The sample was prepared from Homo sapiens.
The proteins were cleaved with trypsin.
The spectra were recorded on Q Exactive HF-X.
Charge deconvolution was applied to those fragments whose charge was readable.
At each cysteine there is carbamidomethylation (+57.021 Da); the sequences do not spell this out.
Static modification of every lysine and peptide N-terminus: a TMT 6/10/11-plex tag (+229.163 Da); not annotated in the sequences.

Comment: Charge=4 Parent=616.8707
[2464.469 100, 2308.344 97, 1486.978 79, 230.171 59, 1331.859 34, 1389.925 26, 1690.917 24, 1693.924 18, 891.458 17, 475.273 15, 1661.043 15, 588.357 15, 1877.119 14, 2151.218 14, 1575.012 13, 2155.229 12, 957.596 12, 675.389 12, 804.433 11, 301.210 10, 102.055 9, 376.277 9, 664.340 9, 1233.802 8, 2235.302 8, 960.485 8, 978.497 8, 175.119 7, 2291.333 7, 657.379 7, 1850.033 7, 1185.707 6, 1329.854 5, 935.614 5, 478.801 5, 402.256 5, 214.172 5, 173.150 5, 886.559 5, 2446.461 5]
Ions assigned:
376.277 → y1+
935.614 → y4+
1389.925 → y6+
1486.978 → y7+
1661.043 → y9+
1877.119 → y11+
301.210 → b1+
475.273 → b3+
588.357 → b4+
675.389 → b5+
804.433 → b6+
891.458 → b7+
978.497 → b8+
657.379 → b5-H2O+
960.485 → b8-H2O+
2464.469 → p+
102.055 → imm E
230.171 → intact tag
Ranking:
* ASSLSESSPPKAMKK - secure
PTMs: only the fixed ones | Intensity explained: 58% | Bond coverage: 10 of 14 | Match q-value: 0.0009 | Source protein: LIM domain and actin-binding protein 1 (LIMA1, Q9UHB6) | Organism: Homo sapiens | Measured neutral mass: 2463.454 Da | Order taken from the database: P10-K11, A12-K14